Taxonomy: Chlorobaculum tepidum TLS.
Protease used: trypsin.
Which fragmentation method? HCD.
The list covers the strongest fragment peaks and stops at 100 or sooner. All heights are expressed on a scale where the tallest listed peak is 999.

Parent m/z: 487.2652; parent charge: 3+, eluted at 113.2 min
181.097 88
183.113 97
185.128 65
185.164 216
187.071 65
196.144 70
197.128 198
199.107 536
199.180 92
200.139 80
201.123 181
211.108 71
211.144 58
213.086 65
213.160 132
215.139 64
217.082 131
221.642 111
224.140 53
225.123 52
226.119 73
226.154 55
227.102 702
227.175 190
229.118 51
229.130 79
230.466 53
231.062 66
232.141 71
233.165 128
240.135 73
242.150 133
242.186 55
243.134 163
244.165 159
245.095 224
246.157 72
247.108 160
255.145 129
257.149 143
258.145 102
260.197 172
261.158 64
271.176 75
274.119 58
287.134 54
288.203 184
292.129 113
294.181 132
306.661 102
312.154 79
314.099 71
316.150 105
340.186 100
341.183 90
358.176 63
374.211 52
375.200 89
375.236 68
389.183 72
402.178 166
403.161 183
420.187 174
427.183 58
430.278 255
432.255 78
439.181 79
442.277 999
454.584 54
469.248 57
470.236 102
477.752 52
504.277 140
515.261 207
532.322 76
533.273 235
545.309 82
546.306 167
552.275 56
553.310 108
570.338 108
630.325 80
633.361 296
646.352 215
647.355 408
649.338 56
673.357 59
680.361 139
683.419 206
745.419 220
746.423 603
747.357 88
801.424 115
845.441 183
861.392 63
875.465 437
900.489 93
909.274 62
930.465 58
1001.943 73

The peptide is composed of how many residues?
It has 12 residues.

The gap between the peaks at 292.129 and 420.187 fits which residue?
Between the peaks lies a gap of 128.058, matching glutamine (Q), for which the residue mass is 128.059.

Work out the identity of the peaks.
246.157 (y2 +AR), 442.277 (y4 +PV), 221.642 (y4++), 570.338 (y5 +Q), 683.419 (y6 +L), 292.129 (b2 +QY), 420.187 (b3 +Q), 533.273 (b4 +L), 630.325 (b5 +P), 229.130 (y2-NH3), 553.310 (y5-NH3), 274.119 (b2-H2O), 402.178 (b3-H2O), 403.161 (b3-NH3), 515.261 (b4-H2O), 389.183 (int M[+15.9949]LQ)

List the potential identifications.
{"QYQLPM[+15.9949]LQPVAR": "90%"}

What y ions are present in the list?
y2, y4, y5 and y6.